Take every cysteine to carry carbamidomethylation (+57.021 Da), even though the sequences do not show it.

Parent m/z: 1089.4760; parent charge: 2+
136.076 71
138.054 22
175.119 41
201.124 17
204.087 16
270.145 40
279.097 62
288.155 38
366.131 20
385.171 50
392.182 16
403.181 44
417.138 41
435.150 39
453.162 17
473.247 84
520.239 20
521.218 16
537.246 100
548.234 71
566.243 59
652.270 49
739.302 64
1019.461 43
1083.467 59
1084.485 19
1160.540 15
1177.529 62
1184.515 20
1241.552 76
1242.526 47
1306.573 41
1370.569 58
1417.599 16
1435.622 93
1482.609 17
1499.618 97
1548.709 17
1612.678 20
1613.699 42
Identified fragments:
537.246	y5
1499.618	y15
1435.622	y15-CH4SO
473.247	y5-CH4SO
1241.552	y13
548.234	b5-H2O
136.076	imm Y
739.302	y7
279.097	b2
1083.467	y11
566.243	b5
1370.569	y14
652.270	y6
403.181	int(DSSL)
175.119	y1
270.145	int(SSL-H2O)
435.150	b4-H2O
288.155	int(SSL)
366.131	b3
1184.515	y12
1482.609	y15-NH3
453.162	b4
201.124	int(SL)
1548.709	y16-CH4SO
Matches:
1. YDSSLIEEGTGSSLSN[+0.9840]GM[+15.9949]SAR [0.98]
Modified residues: deamidation on N16 and oxidation on M18 | Formula: C87H140N24O39S | Calculated mass: 2176.9430 Da | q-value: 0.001 | Protein: NodB homology domain-containing protein (D9Q98_009940, A0A9D4YSN3) | Organism: Chlorella vulgaris | Measured neutral mass: 2176.937 Da | Stretches of unproven order: Y1-D2, G11-L14, G17-A20

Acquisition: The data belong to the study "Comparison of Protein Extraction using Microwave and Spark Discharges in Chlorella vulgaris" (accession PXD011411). The specimen is from Chlorella vulgaris. Conditions of this sample: material: whole cells; treatment: spark discharge; extract: pellet; time: directly processed. Peptides were produced with trypsin as the protease. Run on Q Exactive, fragmented with HCD.